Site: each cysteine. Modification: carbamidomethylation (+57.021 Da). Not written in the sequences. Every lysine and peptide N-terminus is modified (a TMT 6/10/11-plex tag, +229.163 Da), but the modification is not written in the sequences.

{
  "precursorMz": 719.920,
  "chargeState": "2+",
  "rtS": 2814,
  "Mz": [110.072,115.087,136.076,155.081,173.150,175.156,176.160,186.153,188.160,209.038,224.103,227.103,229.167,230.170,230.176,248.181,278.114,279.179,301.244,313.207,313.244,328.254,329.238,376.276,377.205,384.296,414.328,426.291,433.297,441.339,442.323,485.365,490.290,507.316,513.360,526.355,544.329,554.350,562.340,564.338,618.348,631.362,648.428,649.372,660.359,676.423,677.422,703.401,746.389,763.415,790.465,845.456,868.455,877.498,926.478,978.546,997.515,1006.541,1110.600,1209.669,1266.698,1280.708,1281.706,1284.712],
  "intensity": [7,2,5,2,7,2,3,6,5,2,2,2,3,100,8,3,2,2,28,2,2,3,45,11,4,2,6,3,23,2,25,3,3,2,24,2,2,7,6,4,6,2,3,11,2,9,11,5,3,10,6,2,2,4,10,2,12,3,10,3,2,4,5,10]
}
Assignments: 376.276 is y1+ +K, 433.297 is y2+ +G, 562.340 is y3+ +E, 649.372 is y4+ +S, 763.415 is y5+ +N, 926.478 is y6+ +Y, 997.515 is y7+ +A, 1110.600 is y8+ +I, 329.238 is b1+ +V, 442.323 is b2+ +I, 513.360 is b3+ +A, 676.423 is b4+ +Y, 790.465 is b5+ +N, 877.498 is b6+ +S, 1006.541 is b7+ +E, 544.329 is y3-H2O+, 631.362 is y4-H2O+, 746.389 is y5-NH3+, 301.244 is a1+, 414.328 is a2+, 485.365 is a3+, 648.428 is a4+, 978.546 is a7+, 278.114 is internal-YN, 136.076 is Imm-Y, 230.170 is tag ion
Candidates, best first:
- VIAYNSEGK (99%)
Mods: only the fixed ones
Chemical formula: C59[13C]8H109N13[15N]2O19
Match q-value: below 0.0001
Protein: Fibronectin type-III domain-containing protein 3A (FNDC3A, Q9Y2H6)
Organism: Homo sapiens
Order taken from the database: none

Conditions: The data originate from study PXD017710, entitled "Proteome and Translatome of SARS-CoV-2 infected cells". The origin of the sample is Homo sapiens. Experimental condition: run type: fraction series; material: cells; fraction: 4. The digestion used trypsin. Fragmentation by HCD; spectra measured on Q Exactive HF.